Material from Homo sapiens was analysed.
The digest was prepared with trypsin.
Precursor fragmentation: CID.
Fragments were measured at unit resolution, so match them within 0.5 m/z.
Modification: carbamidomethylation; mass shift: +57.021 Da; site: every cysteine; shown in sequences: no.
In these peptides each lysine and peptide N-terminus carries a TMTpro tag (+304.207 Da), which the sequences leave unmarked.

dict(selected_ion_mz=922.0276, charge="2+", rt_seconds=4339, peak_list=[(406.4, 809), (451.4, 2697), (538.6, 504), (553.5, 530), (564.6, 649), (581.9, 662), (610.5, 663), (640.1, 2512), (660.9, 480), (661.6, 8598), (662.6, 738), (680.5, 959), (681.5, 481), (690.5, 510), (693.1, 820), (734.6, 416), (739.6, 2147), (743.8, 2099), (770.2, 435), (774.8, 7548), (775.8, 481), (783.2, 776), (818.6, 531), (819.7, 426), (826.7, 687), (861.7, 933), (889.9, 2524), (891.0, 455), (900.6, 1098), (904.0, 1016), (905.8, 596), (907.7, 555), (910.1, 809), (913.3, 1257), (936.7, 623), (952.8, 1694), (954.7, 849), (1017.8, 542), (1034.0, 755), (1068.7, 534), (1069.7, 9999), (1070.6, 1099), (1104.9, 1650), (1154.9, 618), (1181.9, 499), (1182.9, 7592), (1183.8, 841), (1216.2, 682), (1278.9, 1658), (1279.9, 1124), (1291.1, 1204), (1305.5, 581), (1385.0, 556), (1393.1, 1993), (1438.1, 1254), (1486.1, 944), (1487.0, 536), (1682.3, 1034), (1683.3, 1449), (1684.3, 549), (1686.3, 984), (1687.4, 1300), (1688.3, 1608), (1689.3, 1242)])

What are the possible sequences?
{"TFGESQDLPLK": "99%"}

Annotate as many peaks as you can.
406.4 (b1), 451.4 (y1), 553.5 (b2), 564.6 (y2), 610.5 (b3), 661.6 (y3), 662.6 (y3 isotope), 739.6 (b4), 774.8 (y4), 775.8 (y4 isotope), 826.7 (b5), 889.9 (y5), 891.0 (y5 isotope), 913.3 (p-H2O++), 936.7 (b6-H2O), 954.7 (b6), 1017.8 (y6), 1069.7 (b7), 1070.6 (b7 isotope), 1104.9 (y7), 1154.9 (a8), 1182.9 (b8), 1183.8 (b8 isotope), 1279.9 (b9), 1291.1 (y9), 1393.1 (b10), 1438.1 (y10)